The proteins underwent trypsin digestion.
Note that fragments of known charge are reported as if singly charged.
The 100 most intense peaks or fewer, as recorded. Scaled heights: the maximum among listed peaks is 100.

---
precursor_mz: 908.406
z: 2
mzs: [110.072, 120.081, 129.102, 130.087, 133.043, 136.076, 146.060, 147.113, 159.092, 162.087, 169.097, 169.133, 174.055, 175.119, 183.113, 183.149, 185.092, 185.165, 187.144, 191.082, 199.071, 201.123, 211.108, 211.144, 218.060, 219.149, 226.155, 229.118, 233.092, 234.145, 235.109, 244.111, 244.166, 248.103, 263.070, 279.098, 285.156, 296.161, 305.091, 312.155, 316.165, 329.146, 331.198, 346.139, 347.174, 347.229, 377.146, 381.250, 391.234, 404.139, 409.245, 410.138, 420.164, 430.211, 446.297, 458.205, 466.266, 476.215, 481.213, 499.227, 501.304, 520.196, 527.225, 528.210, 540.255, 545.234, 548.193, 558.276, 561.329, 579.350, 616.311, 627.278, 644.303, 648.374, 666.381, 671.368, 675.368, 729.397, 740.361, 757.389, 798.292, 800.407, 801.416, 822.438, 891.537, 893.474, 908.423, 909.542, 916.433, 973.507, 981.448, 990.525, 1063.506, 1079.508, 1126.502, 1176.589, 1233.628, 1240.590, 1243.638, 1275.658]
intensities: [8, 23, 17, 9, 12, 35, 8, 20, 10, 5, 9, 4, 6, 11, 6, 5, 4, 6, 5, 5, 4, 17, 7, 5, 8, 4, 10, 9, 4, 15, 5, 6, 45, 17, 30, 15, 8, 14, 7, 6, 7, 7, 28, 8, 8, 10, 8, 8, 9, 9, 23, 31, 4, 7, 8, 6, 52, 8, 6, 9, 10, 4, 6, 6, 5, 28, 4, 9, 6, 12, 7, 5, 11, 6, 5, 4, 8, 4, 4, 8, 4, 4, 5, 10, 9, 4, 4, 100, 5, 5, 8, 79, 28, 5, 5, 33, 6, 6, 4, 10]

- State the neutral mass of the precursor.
  1814.797 Da = 2 × (m/z − 1.00728).

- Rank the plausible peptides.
  #1 YDSGC(cam)GWPAFNDVLSK (prob. 0.99)

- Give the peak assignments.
  147.113 → y1
234.145 → y2
347.229 → y3
446.297 → y4
561.329 → y5
675.368 → y6
822.438 → y7
893.474 → y8
990.525 → y9
1233.628 → y11
279.098 → b2
129.102 → y1-H2O
130.087 → y1-NH3
973.507 → y9-NH3
305.091 → internal SGC(cam)
316.165 → internal PAF
329.146 → internal NDV
377.146 → internal FND
404.139 → internal C(cam)GW
430.211 → internal PAFN
476.215 → internal FNDV
545.234 → internal PAFND
644.303 → internal PAFNDV
120.081 → imm F
133.043 → imm C(cam)
136.076 → imm Y
159.092 → imm W

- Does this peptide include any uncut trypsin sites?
  No site was missed.